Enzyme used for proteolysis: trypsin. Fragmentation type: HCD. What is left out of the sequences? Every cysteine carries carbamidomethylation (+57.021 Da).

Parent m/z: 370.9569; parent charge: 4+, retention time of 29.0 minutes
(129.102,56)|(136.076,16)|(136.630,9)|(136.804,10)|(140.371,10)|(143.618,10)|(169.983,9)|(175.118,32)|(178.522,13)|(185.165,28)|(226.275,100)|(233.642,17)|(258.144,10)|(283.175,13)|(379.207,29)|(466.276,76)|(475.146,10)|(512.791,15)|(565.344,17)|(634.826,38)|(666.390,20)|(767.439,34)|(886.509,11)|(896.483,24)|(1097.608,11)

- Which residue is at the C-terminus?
  Arginine, symbol R.

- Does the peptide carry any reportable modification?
  No, nothing to report.

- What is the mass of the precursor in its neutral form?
  M = (m/z − 1.00728) × 4 = 1479.798 Da.

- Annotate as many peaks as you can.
  175.12 -> y(1); 466.28 -> y(3); 233.64 -> y(3)²⁺; 565.34 -> y(4); 283.18 -> y(4)²⁺; 666.39 -> y(5); 767.44 -> y(6); 896.48 -> y(7); 512.79 -> y(8)²⁺; 634.83 -> y(10)²⁺; 185.17 -> a(2); 258.14 -> internal EK; 136.08 -> immonium Y

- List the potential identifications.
  VLDEKETTVYKR
Reliability: 99%

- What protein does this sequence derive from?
  Peptidase M24 domain-containing protein (CHLRE_13g604650v5, A8JAW4, Chlamydomonas reinhardtii), residues 234 to 245.

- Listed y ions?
  y1, y3, y4, y5, y6, y7, y8 and y10.